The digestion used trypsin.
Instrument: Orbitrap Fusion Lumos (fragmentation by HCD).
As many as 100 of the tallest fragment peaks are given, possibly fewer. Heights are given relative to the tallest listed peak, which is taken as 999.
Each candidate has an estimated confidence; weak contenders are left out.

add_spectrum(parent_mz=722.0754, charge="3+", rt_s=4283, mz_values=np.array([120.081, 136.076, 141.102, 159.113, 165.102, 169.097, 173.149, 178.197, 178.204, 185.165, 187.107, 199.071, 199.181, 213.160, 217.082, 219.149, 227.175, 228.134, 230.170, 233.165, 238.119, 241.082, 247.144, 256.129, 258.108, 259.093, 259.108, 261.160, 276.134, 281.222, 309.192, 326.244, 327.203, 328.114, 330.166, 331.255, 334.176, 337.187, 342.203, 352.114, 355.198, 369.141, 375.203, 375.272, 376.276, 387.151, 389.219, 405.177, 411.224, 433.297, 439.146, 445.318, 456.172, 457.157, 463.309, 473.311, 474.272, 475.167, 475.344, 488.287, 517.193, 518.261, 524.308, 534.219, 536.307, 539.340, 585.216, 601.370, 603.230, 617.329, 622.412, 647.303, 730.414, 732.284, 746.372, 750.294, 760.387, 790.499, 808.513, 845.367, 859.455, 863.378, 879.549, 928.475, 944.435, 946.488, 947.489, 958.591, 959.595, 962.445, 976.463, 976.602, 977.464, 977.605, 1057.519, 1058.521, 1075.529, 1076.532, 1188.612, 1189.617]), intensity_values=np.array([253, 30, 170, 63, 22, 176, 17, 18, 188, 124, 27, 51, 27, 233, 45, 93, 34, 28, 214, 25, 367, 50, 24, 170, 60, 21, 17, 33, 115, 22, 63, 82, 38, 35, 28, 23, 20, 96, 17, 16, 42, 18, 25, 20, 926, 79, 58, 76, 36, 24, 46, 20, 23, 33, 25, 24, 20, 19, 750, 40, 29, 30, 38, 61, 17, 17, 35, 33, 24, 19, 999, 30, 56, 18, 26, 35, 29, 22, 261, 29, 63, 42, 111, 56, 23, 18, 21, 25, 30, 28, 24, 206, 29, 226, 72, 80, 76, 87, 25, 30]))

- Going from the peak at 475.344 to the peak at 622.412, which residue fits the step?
  The peaks are 147.068 apart, matching phenylalanine (F) with residue mass 147.068.

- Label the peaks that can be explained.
  120.081 → imm. F
141.102 → int PA-28
159.113 → int SV-28
169.097 → int PA
185.165 → a(2)
187.107 → int SV
199.071 → int ES-18
199.181 → int LI-28
213.160 → b(2)
217.082 → int ES
219.149 → int VF-28
227.175 → int LI
230.170 → whole tag
233.165 → int IF-28
238.119 → int PAS-18
241.082 → int EE-18
247.144 → int VF
256.129 → int PAS
258.108 → int QE
259.093 → int EE
261.160 → int IF
276.134 → int FQ
326.244 → b(3)
330.166 → int SEI
334.176 → int SVF
355.198 → int PASV
369.141 → int QEE-18
376.276 → y(1)
387.151 → int QEE
389.219 → int IFQ
405.177 → int FQE
411.224 → int EIPA
445.318 → a(4)
473.311 → b(4)
475.167 → int EESE
475.344 → y(2)
518.261 → int IFQE
534.219 → int FQEE
601.370 → b(5)
622.412 → y(3)
730.414 → b(6)
790.499 → y(5)-18
808.513 → y(5)
859.455 → b(7)
879.549 → y(6)
928.475 → b(8)-18
946.488 → b(8)
947.489 → b(8) M+1
958.591 → y(7)-18
959.595 → y(7)-18 M+1
976.602 → y(7)
977.605 → y(7) M+1
1057.519 → b(9)-18
1058.521 → b(9)-18 M+1
1075.529 → b(9)
1076.532 → b(9) M+1
1188.612 → b(10)
1189.617 → b(10) M+1

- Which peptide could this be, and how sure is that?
  VLIFQEESEIPASVFVK[TMT6plex] [firm, 99%]

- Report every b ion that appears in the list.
  b2, b3, b4, b5, b6, b7, b8, b9 and b10.